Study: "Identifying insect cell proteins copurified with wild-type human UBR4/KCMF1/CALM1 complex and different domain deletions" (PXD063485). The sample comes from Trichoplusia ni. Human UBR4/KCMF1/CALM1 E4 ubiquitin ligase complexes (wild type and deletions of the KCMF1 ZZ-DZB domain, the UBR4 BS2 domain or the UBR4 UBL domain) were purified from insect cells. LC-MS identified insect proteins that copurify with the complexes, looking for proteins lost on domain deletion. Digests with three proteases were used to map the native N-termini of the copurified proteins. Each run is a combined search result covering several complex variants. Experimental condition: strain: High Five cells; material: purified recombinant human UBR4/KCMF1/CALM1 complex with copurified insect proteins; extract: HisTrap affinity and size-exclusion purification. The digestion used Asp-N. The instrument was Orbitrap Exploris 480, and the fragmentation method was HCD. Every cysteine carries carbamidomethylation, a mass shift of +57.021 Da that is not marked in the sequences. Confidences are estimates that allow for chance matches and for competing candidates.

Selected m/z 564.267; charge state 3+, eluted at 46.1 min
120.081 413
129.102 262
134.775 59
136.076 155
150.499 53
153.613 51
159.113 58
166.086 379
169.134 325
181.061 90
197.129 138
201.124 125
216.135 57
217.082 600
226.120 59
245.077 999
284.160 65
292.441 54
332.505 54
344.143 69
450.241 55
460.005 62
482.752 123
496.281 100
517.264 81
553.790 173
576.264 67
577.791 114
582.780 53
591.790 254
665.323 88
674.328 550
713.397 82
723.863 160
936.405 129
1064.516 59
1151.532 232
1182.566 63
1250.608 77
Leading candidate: DEVPVSKGRHSDSMF 90%
PTMs: none | Chemical formula: C71H111N21O25S | Monoisotopic mass: 1689.7781 Da | Cleavages seen: 6 of 14 | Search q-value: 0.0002
Ions assigned: 166.09: y1; 936.41: y8; 1151.53: y10; 576.26: y10²⁺; 1250.61: y11; 674.33: y12²⁺; 723.86: y13²⁺; 245.08: b2; 344.14: b3; 665.32: y12-H2O²⁺; 217.08: a2; 169.13: VP-CO internal; 197.13: VP internal; 216.14: SK internal; 284.16: PVS internal; 120.08: immonium F